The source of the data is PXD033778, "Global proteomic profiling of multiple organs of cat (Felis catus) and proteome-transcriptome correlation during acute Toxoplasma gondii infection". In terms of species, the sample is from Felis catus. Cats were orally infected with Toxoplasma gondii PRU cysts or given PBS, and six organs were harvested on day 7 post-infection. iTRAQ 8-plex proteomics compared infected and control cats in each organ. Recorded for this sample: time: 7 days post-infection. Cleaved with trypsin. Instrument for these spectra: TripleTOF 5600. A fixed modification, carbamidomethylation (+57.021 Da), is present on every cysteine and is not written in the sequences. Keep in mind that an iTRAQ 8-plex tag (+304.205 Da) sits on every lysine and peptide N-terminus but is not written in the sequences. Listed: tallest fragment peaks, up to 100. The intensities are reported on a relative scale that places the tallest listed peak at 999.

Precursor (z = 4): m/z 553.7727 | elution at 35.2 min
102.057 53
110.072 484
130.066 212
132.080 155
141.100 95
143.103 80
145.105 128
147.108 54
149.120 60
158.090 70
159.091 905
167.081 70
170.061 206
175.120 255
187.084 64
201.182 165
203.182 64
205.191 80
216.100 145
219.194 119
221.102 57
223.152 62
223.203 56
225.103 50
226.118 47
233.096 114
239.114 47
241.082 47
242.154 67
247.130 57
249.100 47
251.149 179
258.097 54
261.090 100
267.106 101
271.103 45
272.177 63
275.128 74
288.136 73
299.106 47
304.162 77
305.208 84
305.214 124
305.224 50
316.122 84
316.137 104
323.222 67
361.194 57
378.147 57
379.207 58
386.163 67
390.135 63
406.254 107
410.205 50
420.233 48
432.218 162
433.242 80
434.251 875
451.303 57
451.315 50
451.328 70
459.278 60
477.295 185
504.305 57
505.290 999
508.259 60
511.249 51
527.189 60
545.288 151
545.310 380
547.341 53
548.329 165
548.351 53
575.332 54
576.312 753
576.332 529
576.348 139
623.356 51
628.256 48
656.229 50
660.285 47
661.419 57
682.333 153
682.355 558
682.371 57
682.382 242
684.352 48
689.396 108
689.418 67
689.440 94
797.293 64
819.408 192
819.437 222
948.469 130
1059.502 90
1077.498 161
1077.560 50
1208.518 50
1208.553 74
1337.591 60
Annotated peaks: 175.120 is y1; 304.162 is y2; 432.218 is y3; 545.310 is y4; 682.371 is y5; 819.408 is y6; 948.469 is y7; 1077.498 is y8; 1208.553 is y9; 1337.591 is y10; 434.251 is b1; 505.290 is b2; 576.332 is b3; 689.418 is b4; 158.090 is y1-NH3; 1059.502 is y8-H2O; 660.285 is y10-H2O 2+; 406.254 is a1; 477.295 is a2; 548.329 is a3; 661.419 is a4; 233.096 is int. EM-CO; 247.130 is int. HH-CO; 251.149 is int. HL; 261.090 is int. EM; 275.128 is int. HH; 379.207 is int. HLQ; 390.135 is int. EME; 110.072 is Imm-H; 159.091 is Imm-W; 305.214 is intact tag
Putative peptide: EAALWEMEEHHLQER (near certain, 99%)
Modified residues: only the fixed ones | Error: -3.1 ppm | Bond coverage: 14 of 14 | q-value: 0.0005 | From protein: non-specific serine/threonine protein kinase (STK10, A0ABI7Y9T8) | Location: 739-753 | Precursor neutral mass: 2211.062 Da | Order not fixed by the main ion series: none